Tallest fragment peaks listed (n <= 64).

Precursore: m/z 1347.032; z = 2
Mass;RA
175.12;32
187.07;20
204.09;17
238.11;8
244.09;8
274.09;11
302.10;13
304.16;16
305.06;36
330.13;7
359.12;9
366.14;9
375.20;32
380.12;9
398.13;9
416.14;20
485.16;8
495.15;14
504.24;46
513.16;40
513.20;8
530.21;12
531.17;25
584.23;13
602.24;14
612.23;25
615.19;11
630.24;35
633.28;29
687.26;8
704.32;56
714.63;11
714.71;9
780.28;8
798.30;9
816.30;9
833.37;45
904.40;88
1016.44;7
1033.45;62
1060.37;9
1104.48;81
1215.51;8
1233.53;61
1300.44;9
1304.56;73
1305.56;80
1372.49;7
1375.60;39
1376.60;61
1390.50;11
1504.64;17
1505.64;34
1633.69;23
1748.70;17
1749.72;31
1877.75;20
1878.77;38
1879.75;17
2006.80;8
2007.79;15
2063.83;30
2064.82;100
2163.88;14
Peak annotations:
- 175.12: y1 +R
- 304.16: y2 +E
- 375.20: y3 +A
- 504.24: y4 +E
- 633.28: y5 +E
- 704.32: y6 +A
- 833.37: y7 +E
- 904.40: y8 +A
- 1033.45: y9 +E
- 1104.48: y10 +A
- 1233.53: y11 +E
- 1304.56: y12 +A
- 1375.60: y13 +A
- 1504.64: y14 +E
- 1633.69: y15 +E
- 1748.70: y16 +D
- 1877.75: y17 +E
- 2006.80: y18 +E
- 2063.83: y19 +G
- 416.14: b5
- 531.17: b6 +D
- 630.24: b7 +V
- 687.26: b8 +G
- 816.30: b9 +E
- 1060.37: b11 +ED
- 1215.51: y11-18
- 398.13: b5-18
- 513.16: b6-18
- 612.23: b7-18
- 798.30: b9-18
- 1300.44: b13-18
- 602.24: a7
- 187.07: internal GE
- 244.09: internal GGE
- 302.10: internal GED
- 330.13: internal DDV
- 359.12: internal GGED
- 1305.56: y12 13C
- 1376.60: y13 13C
- 1749.72: y16 13C
- 2007.79: y18 13C
Hits: {"GGGEDDVGEEDEEAAEAEAEAEEAER": "99%"}
Modifications: none; Calculated monoisotopic mass: 2692.0380 Da; Share of listed intensity explained: 75%; Bond coverage: 21 of 25; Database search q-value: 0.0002; Source protein: Neurosecretory protein VGF (Vgf, Q0VGU4); Protein positions: 375-400; Neutral mass: 2692.049 Da; Residues the ladder does not order: G1-D5

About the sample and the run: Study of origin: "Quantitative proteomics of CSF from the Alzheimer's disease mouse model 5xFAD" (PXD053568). Biological source: Mus musculus. Recorded for this sample: material: cerebrospinal fluid. Protein cleavage by trypsin. The peptide ions were fragmented by HCD; the mass spectrometer was Q Exactive HF.